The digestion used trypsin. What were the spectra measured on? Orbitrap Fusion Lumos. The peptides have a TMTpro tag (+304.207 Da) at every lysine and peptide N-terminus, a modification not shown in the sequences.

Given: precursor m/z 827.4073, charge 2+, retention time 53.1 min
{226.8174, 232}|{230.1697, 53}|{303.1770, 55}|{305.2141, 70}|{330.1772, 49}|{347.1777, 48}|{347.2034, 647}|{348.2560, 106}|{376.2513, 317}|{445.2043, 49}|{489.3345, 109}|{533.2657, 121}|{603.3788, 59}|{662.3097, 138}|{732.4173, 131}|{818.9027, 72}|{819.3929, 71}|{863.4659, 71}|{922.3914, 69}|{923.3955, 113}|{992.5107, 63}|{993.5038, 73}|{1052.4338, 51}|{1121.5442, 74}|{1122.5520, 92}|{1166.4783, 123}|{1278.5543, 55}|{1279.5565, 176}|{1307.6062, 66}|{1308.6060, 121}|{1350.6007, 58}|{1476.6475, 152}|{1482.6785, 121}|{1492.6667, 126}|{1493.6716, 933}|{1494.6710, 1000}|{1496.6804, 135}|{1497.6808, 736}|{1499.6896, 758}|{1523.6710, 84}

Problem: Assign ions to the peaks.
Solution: 347.2034 -> y3; 533.2657 -> y5; 662.3097 -> y6; 922.3914 -> y8; 1278.5543 -> y11; 376.2513 -> b1; 489.3345 -> b2; 603.3788 -> b3; 732.4173 -> b4; 863.4659 -> b5; 992.5107 -> b6; 1121.5442 -> b7; 1307.6062 -> b9; 330.1772 -> y3-NH3; 445.2043 -> y4-NH3; 348.2560 -> a1; 305.2141 -> cleaved tag; 1122.5520 -> b7 13C

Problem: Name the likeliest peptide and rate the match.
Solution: ALNEMEEADTAR, 0.99

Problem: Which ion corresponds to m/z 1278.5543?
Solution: m/z 1278.5543 = y11; the last 11 residues (LNEMEEADTAR), charge 1+.

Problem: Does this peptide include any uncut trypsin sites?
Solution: Count: 0.

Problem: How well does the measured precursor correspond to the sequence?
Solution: theoretical_mz=827.4073; error=0.0 ppm.

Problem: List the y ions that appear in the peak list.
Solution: y3, y5, y6, y8 and y11.